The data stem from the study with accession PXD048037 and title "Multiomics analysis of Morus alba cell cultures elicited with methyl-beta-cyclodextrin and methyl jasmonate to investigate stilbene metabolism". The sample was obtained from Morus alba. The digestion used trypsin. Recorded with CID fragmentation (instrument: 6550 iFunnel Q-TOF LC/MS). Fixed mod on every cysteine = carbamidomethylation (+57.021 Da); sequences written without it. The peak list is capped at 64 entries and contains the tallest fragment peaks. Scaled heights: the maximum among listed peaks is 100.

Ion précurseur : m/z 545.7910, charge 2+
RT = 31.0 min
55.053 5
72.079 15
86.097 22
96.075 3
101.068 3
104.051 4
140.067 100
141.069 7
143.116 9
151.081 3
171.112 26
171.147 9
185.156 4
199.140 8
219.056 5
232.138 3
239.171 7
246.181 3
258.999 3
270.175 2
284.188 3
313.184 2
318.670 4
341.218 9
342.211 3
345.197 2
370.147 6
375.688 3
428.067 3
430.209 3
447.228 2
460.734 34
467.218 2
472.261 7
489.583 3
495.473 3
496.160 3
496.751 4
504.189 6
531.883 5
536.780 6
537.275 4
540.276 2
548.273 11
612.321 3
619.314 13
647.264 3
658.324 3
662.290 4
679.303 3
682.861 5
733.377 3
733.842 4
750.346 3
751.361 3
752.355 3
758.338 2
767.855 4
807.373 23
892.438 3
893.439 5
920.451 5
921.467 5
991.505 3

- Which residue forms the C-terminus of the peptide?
  Arginine (R)

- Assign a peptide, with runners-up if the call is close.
  VALGMASTGAGR [firm, 99%]

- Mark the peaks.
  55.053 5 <unknown>
72.079 15 <immonium V>
86.097 22 <immonium L/I>
96.075 3 <unknown>
101.068 3 <unknown>
104.051 4 <immonium M>
140.067 100 <unknown>
141.069 7 <unknown>
143.116 9 <a2>
151.081 3 <unknown>
171.112 26 <b2>
171.147 9 <unknown>
185.156 4 <unknown>
199.140 8 <unknown>
219.056 5 <unknown>
232.138 3 <y2>
239.171 7 <unknown>
246.181 3 <unknown>
258.999 3 <unknown>
270.175 2 <unknown>
284.188 3 <unknown>
313.184 2 <unknown>
318.670 4 <unknown>
341.218 9 <b4>
342.211 3 <unknown>
345.197 2 <unknown>
370.147 6 <unknown>
375.688 3 <y8++>
428.067 3 <unknown>
430.209 3 <unknown>
447.228 2 <unknown>
460.734 34 <y10++>
467.218 2 <unknown>
472.261 7 <b5>
489.583 3 <unknown>
495.473 3 <unknown>
496.160 3 <unknown>
496.751 4 <unknown>
504.189 6 <unknown>
531.883 5 <unknown>
536.780 6 <parent-H2O++>
537.275 4 <parent-NH3++>
540.276 2 <unknown>
548.273 11 <y6>
612.321 3 <b7-H2O>
619.314 13 <y7>
647.264 3 <unknown>
658.324 3 <unknown>
662.290 4 <unknown>
679.303 3 <unknown>
682.861 5 <unknown>
733.377 3 <unknown>
733.842 4 <unknown>
750.346 3 <y8>
751.361 3 <unknown>
752.355 3 <unknown>
758.338 2 <unknown>
767.855 4 <unknown>
807.373 23 <y9>
892.438 3 <unknown>
893.439 5 <unknown>
920.451 5 <y10>
921.467 5 <unknown>
991.505 3 <y11>

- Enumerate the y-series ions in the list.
  y2, y6, y7, y8, y9, y10 and y11.

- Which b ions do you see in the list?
  b2, b4 and b5.

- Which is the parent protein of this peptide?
  SNW domain-containing protein 1 (L484_010898, W9QZ49, Morus notabilis), residues 438 to 449.

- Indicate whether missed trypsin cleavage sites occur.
  None.